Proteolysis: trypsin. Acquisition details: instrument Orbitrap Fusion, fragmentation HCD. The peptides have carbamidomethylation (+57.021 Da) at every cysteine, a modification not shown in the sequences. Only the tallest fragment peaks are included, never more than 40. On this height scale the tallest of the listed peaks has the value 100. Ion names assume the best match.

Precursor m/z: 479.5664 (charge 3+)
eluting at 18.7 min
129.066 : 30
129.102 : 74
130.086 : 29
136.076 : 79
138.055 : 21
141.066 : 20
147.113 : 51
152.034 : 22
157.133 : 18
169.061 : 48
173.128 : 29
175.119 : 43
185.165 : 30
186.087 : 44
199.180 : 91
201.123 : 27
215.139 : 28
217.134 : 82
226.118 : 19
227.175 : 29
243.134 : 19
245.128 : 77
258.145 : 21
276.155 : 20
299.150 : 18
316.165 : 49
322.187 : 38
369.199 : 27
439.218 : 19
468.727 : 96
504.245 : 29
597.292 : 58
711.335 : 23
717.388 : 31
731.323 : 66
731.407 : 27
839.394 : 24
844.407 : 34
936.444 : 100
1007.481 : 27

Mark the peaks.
{"y1": 175.119, "y3": 369.199, "y5": 597.292, "y5++": 299.150, "y6": 711.335, "y8": 839.394, "y9": 936.444, "y9++": 468.727, "y10": 1007.481, "y10++": 504.245, "b2": 186.087, "b2-NH3": 169.061, "int(APG)": 226.118, "int(PFA)": 316.165}

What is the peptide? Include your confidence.
1. GQPFAPGANPMHGR	high

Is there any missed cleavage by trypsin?
No site was missed.

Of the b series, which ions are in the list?
b2.